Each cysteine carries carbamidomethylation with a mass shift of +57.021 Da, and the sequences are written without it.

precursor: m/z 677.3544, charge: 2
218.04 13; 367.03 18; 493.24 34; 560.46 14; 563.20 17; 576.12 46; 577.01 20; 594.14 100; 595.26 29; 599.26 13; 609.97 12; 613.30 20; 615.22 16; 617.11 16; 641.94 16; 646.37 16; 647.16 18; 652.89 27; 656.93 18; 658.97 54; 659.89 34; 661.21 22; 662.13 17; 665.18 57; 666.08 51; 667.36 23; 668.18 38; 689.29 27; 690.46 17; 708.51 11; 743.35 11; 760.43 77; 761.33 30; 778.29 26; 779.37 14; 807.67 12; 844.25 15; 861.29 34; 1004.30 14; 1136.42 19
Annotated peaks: y2+ (218.04), y4+ (493.24), y5+ (594.14), y6+ (665.18), y7+ (778.29), b5+ (576.12), b6+ (689.29), b7+ (760.43), b8+ (861.29), b10+ (1136.42), y6-H2O+ (647.16), precursor-H2O++ (668.18), b5+ isotope (577.01), y5+ isotope (595.26), b7+ isotope (761.33), y7+ isotope (779.37)
Assignment: IVTDFLATFQAQ
ID confidence: 90%
Molecular formula: C63H96N14O19; Intensity explained: 54%; Bond coverage: 5 of 11; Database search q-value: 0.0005; Measured neutral mass: 1352.694 Da; Stretches of unproven order: I1-F5, F9-Q10, A11-Q12

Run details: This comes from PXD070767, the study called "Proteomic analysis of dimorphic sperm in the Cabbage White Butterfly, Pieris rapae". Organism of origin: Pieris rapae rapae. The sample: health: wild-caught adult male. Proteolytic enzyme: trypsin. Spectra from Orbitrap Fusion Lumos, fragmentation method CID. Fragment tolerance: 0.5 m/z.